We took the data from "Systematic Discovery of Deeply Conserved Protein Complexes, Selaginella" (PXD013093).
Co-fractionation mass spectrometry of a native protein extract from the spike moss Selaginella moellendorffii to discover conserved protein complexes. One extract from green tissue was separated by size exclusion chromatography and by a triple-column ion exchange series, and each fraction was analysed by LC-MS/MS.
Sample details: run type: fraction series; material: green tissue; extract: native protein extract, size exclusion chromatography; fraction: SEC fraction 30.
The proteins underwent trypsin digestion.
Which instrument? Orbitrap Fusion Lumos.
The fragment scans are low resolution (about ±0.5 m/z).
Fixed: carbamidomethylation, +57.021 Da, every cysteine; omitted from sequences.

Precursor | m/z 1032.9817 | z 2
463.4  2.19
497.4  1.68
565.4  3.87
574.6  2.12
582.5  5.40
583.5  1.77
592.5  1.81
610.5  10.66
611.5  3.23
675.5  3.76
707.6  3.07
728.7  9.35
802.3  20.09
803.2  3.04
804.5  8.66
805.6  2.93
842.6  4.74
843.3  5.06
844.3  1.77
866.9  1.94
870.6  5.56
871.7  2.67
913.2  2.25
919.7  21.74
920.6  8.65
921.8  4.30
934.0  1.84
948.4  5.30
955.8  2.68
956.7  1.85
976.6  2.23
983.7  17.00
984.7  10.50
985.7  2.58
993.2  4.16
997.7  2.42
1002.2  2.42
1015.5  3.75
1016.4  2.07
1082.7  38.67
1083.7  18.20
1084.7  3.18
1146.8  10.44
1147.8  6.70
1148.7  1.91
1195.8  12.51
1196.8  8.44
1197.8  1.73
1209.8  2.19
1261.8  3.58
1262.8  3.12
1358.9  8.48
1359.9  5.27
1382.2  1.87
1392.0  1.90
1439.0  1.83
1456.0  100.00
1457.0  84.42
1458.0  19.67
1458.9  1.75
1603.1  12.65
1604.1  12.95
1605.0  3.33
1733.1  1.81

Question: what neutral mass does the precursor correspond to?
It comes to 2063.949 Da, via (m/z − 1.00728) × 2.

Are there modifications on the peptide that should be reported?
No reportable modification.

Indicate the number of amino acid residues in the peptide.
17 residues.

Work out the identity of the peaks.
b4 at 463.4, y5 at 574.6, a5 at 582.5, b5-H2O at 592.5, b5 at 610.5, b5 isotope at 611.5, y6 at 675.5, b6 at 707.6, y12 2+ at 728.7, y13 2+ at 802.3, y7 at 804.5, y7 isotope at 805.6, a7 at 842.6, b7 at 870.6, b7 isotope at 871.7, y8 at 919.7, y8 isotope at 920.6, y15 2+ at 948.4, a8 at 955.8, y16 2+ at 976.6, b8 at 983.7, b8 isotope at 984.7, y9 at 1082.7, y9 isotope at 1083.7, b9 at 1146.8, b9 isotope at 1147.8, y10 at 1195.8, y10 isotope at 1196.8, b10 at 1261.8, b10 isotope at 1262.8, y11 at 1358.9, y11 isotope at 1359.9, y12 at 1456.0, y12 isotope at 1457.0, y13 at 1603.1, y13 isotope at 1604.1

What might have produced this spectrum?
LGYEFPYLYDETQEAAR
Match confidence: 99%

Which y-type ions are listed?
y5, y6, y7, y8, y9, y10, y11, y12, y13, y15 and y16.

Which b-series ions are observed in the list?
b4, b5, b6, b7, b8, b9 and b10.